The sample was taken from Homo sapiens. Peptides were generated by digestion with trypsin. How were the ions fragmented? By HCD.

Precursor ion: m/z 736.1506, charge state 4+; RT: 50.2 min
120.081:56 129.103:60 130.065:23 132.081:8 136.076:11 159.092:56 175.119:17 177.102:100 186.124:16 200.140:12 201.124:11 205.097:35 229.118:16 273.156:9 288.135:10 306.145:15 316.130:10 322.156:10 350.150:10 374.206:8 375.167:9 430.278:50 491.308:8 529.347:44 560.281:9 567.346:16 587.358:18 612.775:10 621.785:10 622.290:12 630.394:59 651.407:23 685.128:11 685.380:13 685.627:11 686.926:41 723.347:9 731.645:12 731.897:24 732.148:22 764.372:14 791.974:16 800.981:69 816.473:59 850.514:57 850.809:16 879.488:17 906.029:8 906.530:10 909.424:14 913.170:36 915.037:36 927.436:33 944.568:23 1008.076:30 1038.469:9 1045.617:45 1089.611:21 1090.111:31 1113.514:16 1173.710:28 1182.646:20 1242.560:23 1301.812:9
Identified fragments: 175.119 = y1, 430.278 = y4, 529.347 = y5, 630.394 = y6, 816.473 = y7, 944.568 = y8, 1045.617 = y9, 1173.710 = y10, 587.358 = y10²⁺, 1301.812 = y11, 651.407 = y11²⁺, 686.926 = y12²⁺, 491.308 = y13³⁺, 800.981 = y14²⁺, 850.514 = y15²⁺, 567.346 = y15³⁺, 915.037 = y16²⁺, 1008.076 = y17²⁺, 1089.611 = y18²⁺, 1182.646 = y19²⁺, 879.488 = y22³⁺, 913.170 = y23³⁺, 685.128 = y23⁴⁺, 205.097 = b2, 306.145 = b3, 764.372 = b7, 927.436 = b8, 1113.514 = b9, 1242.560 = b10, 621.785 = b10²⁺, 791.974 = y14-H2O²⁺, 906.029 = y16-H2O²⁺, 906.530 = y16-NH3²⁺, 288.135 = b3-H2O, 375.167 = b4-H2O, 560.281 = b6-H2O, 909.424 = b8-H2O, 612.775 = b10-H2O²⁺, 177.102 = a2, 731.645 = parent-H2O⁴⁺, 731.897 = parent-NH3⁴⁺, 186.124 = internal GK, 200.140 = internal AK, 201.124 = internal TV, 229.118 = internal EV, 273.156 = internal SGK, 316.130 = internal WE, 322.156 = internal WY-CO, 350.150 = internal WY, 374.206 = internal TSGK, 120.081 = imm F, 136.076 = imm Y, 159.092 = imm W, 622.290 = b10²⁺+i, 685.380 = y23⁴⁺+i, 685.627 = y23⁴⁺+2i, 732.148 = parent-NH3⁴⁺+i, 1090.111 = y18²⁺+i
Call: GFTSGKWYWEVEVAKKTKWTVGVVR
ID confidence: 99%
Molecular formula: C140H209N35O35 | Calculated monoisotopic mass: 2940.5650 Da | Precursor error: +2.8 ppm | Share of listed intensity explained: 92% | Source protein: E3 ubiquitin-protein ligase TRIM69 (TRIM69, Q86WT6) | Protein positions: 372-396 | Species: Homo sapiens | Precursor neutral mass: 2940.573 Da | Order not shown by the fragments: G1-F2, S4-K6, G22-V24